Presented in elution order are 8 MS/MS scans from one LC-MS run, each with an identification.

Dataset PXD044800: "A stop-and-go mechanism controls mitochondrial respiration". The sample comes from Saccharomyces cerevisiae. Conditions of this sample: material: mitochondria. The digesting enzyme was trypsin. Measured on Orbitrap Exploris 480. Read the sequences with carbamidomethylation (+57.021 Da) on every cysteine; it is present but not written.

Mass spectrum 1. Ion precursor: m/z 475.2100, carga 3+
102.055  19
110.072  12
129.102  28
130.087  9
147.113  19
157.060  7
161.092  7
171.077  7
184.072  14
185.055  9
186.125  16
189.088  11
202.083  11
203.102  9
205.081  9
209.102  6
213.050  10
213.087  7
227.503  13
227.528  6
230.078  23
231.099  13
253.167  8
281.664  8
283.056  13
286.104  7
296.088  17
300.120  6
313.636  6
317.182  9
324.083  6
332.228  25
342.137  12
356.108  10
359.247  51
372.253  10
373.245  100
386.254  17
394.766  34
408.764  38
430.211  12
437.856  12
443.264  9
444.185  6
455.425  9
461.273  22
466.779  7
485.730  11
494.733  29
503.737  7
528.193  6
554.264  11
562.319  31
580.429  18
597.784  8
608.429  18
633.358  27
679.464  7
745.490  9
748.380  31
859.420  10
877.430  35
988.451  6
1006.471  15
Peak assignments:
- 147.113: y1 +K
- 332.228: y3 +GK
- 461.273: y4 +E
- 562.319: y5 +T
- 281.664: y5^2
- 633.358: y6 +A
- 317.182: y6^2
- 748.380: y7 +D
- 877.430: y8 +E
- 1006.471: y9 +E
- 503.737: y9^2
- 554.264: y10^2 +T
- 597.784: y11^2 +S
- 230.078: b2 +ND
- 129.102: y1-18
- 130.087: y1-17
- 443.264: y4-18
- 859.420: y8-18
- 430.211: y8-18^2
- 988.451: y9-18
- 494.733: y9-18^2
- 213.050: b2-17
- 202.083: a2
- 102.055: imm E
First choice: NDSTEEDATEGKK
Estimated confidence: 99%
Mods: none; Precursor error: -2.0 ppm; Intensity explained: 42%; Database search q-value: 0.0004; Observed mass: 1422.608 Da

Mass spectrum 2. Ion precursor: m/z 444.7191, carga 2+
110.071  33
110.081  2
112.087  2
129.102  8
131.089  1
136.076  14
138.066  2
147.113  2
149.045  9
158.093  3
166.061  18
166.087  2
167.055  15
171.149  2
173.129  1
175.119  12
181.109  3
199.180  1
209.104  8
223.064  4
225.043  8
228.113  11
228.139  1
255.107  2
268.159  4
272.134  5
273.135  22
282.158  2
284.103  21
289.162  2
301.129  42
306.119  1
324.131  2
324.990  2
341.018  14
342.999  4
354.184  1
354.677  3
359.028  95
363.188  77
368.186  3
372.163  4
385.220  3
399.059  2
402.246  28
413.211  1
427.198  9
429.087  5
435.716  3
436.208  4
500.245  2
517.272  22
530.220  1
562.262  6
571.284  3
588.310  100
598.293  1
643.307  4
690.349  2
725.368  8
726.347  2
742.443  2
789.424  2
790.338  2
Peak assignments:
- 175.119: y1 +R
- 289.162: y2 +N
- 402.246: y3 +L
- 517.272: y4 +D
- 588.310: y5 +A
- 725.368: y6 +H
- 363.188: y6^2
- 301.129: b2 +YH
- 372.163: b3 +A
- 158.093: y1-17
- 272.134: y2-17
- 385.220: y3-17
- 500.245: y4-17
- 571.284: y5-17
- 354.184: y6-18^2
- 354.677: y6-17^2
- 273.135: a2
- 435.716: p-18^2
- 436.208: p-17^2
- 181.109: internal-HA-28
- 209.104: internal-HA
- 324.131: internal-HAD
- 110.071: imm H
- 112.087: imm R-17
- 136.076: imm Y
First choice: YHADLNR
Estimated confidence: 99%
Mods: none; Precursor error: -1.5 ppm; Intensity explained: 60%; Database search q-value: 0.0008; Observed mass: 887.424 Da

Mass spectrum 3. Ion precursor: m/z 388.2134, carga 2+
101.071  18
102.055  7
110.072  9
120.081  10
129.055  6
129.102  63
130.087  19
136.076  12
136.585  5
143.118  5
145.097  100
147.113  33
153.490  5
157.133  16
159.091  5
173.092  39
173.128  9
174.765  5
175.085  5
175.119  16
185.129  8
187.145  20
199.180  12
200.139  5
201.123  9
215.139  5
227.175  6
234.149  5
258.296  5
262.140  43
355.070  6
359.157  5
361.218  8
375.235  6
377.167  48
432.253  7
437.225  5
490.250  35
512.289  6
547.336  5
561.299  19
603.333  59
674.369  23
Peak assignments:
- 147.113: y1 +K
- 262.140: y2 +D
- 377.167: y3 +D
- 490.250: y4 +I
- 603.333: y5 +L
- 674.369: y6 +A
- 173.092: b2 +TA
- 129.102: y1-18
- 130.087: y1-17
- 359.157: y3-18
- 145.097: a2
- 157.133: internal-AL-28
- 185.129: internal-AL
- 199.180: internal-LI-28
- 227.175: internal-LI
First choice: TALIDDK
Estimated confidence: 99%
Mods: none; Precursor error: -0.1 ppm; Intensity explained: 69%; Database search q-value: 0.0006; Observed mass: 774.412 Da

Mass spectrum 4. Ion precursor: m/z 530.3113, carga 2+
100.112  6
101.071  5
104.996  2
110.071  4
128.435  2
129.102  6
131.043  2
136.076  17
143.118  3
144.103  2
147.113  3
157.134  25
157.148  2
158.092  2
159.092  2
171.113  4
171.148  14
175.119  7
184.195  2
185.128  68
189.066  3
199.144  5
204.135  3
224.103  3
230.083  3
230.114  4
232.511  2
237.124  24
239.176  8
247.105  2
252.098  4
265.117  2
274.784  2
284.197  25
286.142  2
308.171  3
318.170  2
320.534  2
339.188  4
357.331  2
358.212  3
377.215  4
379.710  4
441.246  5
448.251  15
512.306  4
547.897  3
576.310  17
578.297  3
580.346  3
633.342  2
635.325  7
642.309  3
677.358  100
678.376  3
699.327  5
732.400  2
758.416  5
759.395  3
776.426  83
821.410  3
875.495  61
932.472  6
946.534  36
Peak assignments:
- 175.119: y1 +R
- 377.215: y3 +TT
- 448.251: y4 +A
- 576.310: y5 +Q
- 677.358: y6 +T
- 776.426: y7 +V
- 875.495: y8 +V
- 946.534: y9 +A
- 185.128: b2 +IA
- 284.197: b3 +V
- 158.092: y1-17
- 758.416: y7-18
- 759.395: y7-17
- 379.710: y7-18^2
- 157.134: a2
- 143.118: internal-AV-28
- 171.113: internal-AV
- 171.148: internal-VV-28
- 199.144: internal-VV
- 230.114: internal-TQ
- 101.071: imm Q
First choice: IAVVTQATTR
Estimated confidence: 99%
Mods: none; Precursor error: -0.3 ppm; Intensity explained: 74%; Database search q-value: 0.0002; Observed mass: 1058.608 Da

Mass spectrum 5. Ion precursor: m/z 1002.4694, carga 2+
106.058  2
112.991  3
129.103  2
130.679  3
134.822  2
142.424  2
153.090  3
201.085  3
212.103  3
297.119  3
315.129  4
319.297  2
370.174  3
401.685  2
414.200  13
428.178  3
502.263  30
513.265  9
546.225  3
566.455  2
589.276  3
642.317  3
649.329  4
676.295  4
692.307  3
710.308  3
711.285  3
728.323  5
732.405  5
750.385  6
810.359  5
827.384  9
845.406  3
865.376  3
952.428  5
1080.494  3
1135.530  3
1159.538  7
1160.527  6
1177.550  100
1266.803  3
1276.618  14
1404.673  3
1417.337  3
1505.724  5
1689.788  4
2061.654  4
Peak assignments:
- 502.263: y5
- 649.329: y6 +F
- 750.385: y7 +T
- 952.428: y9 +SD
- 1080.494: y10 +Q
- 1177.550: y11 +P
- 589.276: y11^2
- 1276.618: y12 +V
- 1404.673: y13 +Q
- 1505.724: y14 +T
- 1689.788: y16 +PS
- 845.406: y16^2
- 201.085: b2 +EA
- 315.129: b3 +N
- 728.323: b7
- 827.384: b8 +V
- 129.103: y1-18
- 1159.538: y11-18
- 1160.527: y11-17
- 297.119: b3-18
- 710.308: b7-18
- 711.285: b7-17
- 810.359: b8-17
- 212.103: internal-NP
- 370.174: internal-ANPS
- 414.200: internal-PSTQ
- 428.178: internal-PQSD
- 513.265: internal-PSTQV
- 676.295: internal-PQSDTF
First choice: EANPSTQVPQSDTFPNGSK
Estimated confidence: 99%
Mods: none; Precursor error: +0.5 ppm; Intensity explained: 84%; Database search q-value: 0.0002; Observed mass: 2002.924 Da

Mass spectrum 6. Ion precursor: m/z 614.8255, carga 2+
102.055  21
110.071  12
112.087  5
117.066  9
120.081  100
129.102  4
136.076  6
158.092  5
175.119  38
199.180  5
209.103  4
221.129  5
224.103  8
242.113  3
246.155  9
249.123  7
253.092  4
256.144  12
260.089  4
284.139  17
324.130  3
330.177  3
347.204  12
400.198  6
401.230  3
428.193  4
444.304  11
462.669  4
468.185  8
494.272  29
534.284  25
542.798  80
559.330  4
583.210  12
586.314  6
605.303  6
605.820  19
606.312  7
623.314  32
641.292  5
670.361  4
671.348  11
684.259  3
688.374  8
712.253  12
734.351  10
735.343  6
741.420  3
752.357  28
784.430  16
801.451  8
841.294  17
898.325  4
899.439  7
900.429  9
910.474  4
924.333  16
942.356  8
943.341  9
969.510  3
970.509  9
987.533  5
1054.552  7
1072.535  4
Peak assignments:
- 175.119: y1 +R
- 444.304: y3 +LR
- 559.330: y4 +D
- 688.374: y5 +E
- 801.451: y6 +I
- 401.230: y6^2
- 987.533: y7 +W
- 494.272: y7^2
- 542.798: y8^2 +P
- 586.314: y9^2 +S
- 242.113: b3 +GSP
- 428.193: b4 +W
- 158.092: y1-17
- 670.361: y5-18
- 671.348: y5-17
- 784.430: y6-17
- 970.509: y7-17
- 534.284: y8-17^2
- 224.103: b3-18
- 117.066: a2
- 400.198: a4
- 605.820: p-18^2
- 606.312: p-17^2
- 256.144: internal-PW-28
- 284.139: internal-PW
- 641.292: internal-PWIED
- 102.055: imm E
- 112.087: imm R-17
First choice: GSPWIEDLRR
Estimated confidence: 99%
Mods: none; Precursor error: +0.3 ppm; Intensity explained: 49%; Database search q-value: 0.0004; Observed mass: 1227.636 Da

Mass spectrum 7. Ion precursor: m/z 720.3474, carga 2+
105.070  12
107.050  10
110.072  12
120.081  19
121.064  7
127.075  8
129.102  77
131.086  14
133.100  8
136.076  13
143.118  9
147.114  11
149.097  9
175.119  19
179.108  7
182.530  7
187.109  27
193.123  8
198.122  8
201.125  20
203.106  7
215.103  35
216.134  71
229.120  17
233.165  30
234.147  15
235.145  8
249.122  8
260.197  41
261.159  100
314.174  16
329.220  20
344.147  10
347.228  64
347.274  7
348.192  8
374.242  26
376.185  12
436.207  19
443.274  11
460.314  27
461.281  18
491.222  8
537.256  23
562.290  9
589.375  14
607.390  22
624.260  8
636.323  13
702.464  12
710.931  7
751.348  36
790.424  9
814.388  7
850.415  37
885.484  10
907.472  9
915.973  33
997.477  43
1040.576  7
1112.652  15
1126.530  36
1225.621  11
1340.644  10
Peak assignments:
- 147.114: y1 +K
- 234.147: y2 +S
- 436.207: y4 +SD
- 537.256: y5 +T
- 636.323: y6 +V
- 751.348: y7 +D
- 376.185: y7^2
- 850.415: y8 +V
- 997.477: y9 +F
- 1126.530: y10 +E
- 1225.621: y11 +V
- 1340.644: y12 +D
- 215.103: b2 +VD
- 314.174: b3 +V
- 129.102: y1-18
- 216.134: y2-18
- 187.109: a2
- 344.147: internal-DVE
- 120.081: imm F
First choice: VDVEFVDVTSDSK
Estimated confidence: 99%
Mods: none; Precursor error: -1.7 ppm; Intensity explained: 42%; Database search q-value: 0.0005; Observed mass: 1438.680 Da

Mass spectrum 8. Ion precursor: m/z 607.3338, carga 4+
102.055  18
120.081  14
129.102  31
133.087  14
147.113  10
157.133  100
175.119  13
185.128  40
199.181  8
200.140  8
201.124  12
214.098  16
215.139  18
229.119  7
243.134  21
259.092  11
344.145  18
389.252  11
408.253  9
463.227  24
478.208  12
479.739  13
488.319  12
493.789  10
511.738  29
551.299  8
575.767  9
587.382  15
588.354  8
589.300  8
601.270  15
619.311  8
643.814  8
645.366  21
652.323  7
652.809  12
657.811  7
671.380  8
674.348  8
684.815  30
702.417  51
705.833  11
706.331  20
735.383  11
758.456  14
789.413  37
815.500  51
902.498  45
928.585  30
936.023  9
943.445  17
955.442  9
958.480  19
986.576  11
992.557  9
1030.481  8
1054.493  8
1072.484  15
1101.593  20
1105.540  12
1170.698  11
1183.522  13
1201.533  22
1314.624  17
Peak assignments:
- 147.113: y1 +K
- 389.252: y3 +NK
- 488.319: y4 +V
- 587.382: y5 +V
- 702.417: y6 +D
- 815.500: y7 +L
- 408.253: y7^2
- 928.585: y8 +L
- 1170.698: y10 +EI
- 936.023: y16^2
- 992.557: y17^2 +I
- 185.128: b2 +AL
- 129.102: y1-18
- 684.815: b12-17^2
- 157.133: a2
- 102.055: imm E
First choice: ALEEIEDRNSVEILLDVVNKK
Estimated confidence: 99%
Mods: none; Precursor error: -0.1 ppm; Intensity explained: 39%; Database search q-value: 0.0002; Observed mass: 2425.306 Da